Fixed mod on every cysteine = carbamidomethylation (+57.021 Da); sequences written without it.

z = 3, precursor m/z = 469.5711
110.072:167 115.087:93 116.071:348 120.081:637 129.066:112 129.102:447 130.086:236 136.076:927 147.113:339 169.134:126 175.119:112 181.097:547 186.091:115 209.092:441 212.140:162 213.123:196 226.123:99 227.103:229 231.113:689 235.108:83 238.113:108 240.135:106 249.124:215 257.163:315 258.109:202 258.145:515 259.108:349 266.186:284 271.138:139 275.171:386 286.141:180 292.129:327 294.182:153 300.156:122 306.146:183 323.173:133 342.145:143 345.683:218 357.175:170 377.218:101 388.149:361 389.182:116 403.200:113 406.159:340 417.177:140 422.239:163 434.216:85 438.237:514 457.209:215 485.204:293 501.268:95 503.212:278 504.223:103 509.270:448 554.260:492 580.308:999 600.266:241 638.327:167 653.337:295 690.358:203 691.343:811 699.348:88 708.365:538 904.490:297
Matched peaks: 147.113 (y(1) +K) | 275.171 (y(2) +Q) | 438.237 (y(3) +Y) | 509.270 (y(4) +A) | 580.308 (y(5) +A) | 708.365 (y(6) +Q) | 904.490 (y(8) +PV) | 501.268 (y(9) 2+ +P) | 406.159 (b(3) +EFT(+27.99)) | 503.212 (b(4) +P) | 600.266 (b(5) +P) | 129.102 (y(1)-H2O) | 130.086 (y(1)-NH3) | 257.163 (y(2)-H2O) | 258.145 (y(2)-NH3) | 691.343 (y(6)-NH3) | 259.108 (b(2)-H2O) | 388.149 (b(3)-H2O) | 485.204 (b(4)-H2O) | 249.124 (a(2)) | 209.092 (internal-T(+27.99)P-H2O) | 227.103 (internal-T(+27.99)P) | 235.108 (internal-AY) | 271.138 (internal-QAA) | 292.129 (internal-YQ) | 294.182 (internal-PPV) | 306.146 (internal-AAY) | 422.239 (internal-PPVQ) | 120.081 (immonium F) | 136.076 (immonium Y)
Peptide: EFT(+27.99)PPVQAAYQK - likely, 75% / (+27.99)-EFTPPVQAAYQK - unlikely, 10%
Too few site-determining ions to place the modification firmly.
Measured neutral mass: 1405.691 Da

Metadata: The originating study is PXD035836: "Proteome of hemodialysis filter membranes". Sample species: Homo sapiens. Sample details: material: hemodialysis membrane eluate; clinical group: end stage renal disease; treatment: hemodialysis; extract: chaotropic buffer elution; time: day 9; method: Orbitrap Exploris 480 with FAIMS. Digestion was done with trypsin. The data were collected using HCD fragmentation.